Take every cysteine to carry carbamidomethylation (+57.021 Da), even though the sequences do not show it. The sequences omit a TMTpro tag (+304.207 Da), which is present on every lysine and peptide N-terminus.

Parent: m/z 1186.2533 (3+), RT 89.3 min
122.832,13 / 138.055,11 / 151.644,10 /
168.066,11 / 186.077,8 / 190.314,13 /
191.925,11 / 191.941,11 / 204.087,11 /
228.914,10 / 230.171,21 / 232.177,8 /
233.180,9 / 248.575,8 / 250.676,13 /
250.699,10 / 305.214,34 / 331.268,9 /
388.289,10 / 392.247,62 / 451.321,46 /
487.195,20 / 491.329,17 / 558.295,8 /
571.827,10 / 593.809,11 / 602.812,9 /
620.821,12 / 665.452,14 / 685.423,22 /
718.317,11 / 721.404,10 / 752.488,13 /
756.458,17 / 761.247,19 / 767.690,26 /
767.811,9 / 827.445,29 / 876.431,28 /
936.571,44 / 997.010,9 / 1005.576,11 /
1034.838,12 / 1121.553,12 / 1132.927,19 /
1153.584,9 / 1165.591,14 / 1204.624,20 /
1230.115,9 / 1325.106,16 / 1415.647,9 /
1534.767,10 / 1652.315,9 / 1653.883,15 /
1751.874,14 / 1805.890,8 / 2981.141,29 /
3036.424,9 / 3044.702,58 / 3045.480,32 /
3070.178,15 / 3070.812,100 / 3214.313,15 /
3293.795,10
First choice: SPPVAMETASTGMAAVPDALDHS[Phospho]PSSTLK (85%)
Modifications: phosphorylation on S23; Elemental formula: C137[13C]14H249N34[15N]4O53PS2; Calculated mass: 3555.7487 Da; Error: -3.0 ppm; Matched intensity: 34%; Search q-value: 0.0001; Protein match: Reticulon-1 (Rtn1, Q8K0T0); Position in protein: 70-98
Marked peaks:
m/z 305.214: intact tag
m/z 392.247: b1
m/z 451.321: y1
m/z 571.827: y8-H3PO4^2
m/z 620.821: y8^2
m/z 665.452: y3
m/z 685.423: b4
m/z 721.404: y11-H3PO4^2
m/z 752.488: y4
m/z 756.458: b5
m/z 827.445: y13-H3PO4^2
m/z 876.431: y13^2
m/z 936.571: y6
m/z 997.010: y16^2
m/z 1653.883: y13-H3PO4
m/z 1751.874: y13

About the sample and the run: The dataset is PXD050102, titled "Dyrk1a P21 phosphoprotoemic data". organism=Mus musculus. The study characterises knock-in mice carrying a human autism-linked Dyrk1a frameshift mutation (I48K) and tests whether early chronic lithium treatment rescues their phenotypes. Whole-brain phospho-proteomes were compared between wild-type and mutant mice, vehicle- or lithium-treated, at postnatal day 21. Only two fraction runs are deposited, so each run likely holds several conditions. The sample: material: whole brain; time: postnatal day 21; extract: phosphopeptide immunoaffinity enrichment. Digest: trypsin. Setup: Orbitrap Fusion, HCD.